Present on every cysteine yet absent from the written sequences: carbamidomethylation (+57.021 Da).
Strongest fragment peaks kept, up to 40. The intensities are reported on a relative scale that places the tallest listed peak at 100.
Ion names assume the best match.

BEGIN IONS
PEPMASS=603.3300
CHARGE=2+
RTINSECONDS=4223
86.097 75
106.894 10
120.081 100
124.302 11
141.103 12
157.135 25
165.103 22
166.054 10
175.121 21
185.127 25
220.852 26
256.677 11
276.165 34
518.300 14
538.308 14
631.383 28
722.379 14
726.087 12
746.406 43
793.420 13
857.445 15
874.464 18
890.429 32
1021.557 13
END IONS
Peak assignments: 120.081 Imm-F; 86.097 Imm-L/I; 746.406 y(6)+; 276.165 y(2)+; 631.383 y(5)+; 157.135 a(2)+; 185.127 b(2)+; 175.121 y(1)+; 874.464 y(7)+; 857.445 y(7)-NH3+; 518.300 y(4)+
Matches: {"LAFQDLELTR": "confident"}
Mods: none; Monoisotopic mass: 1204.6452 Da; Mass error: +0.2 ppm; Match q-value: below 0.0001; Organism: Streptococcus pneumoniae

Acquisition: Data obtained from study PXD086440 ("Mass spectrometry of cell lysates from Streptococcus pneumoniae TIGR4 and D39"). Organisms in this study: Streptococcus pneumoniae TIGR4 and Streptococcus pneumoniae D39. The digesting enzyme was trypsin. What were the spectra measured on? Q Exactive HF.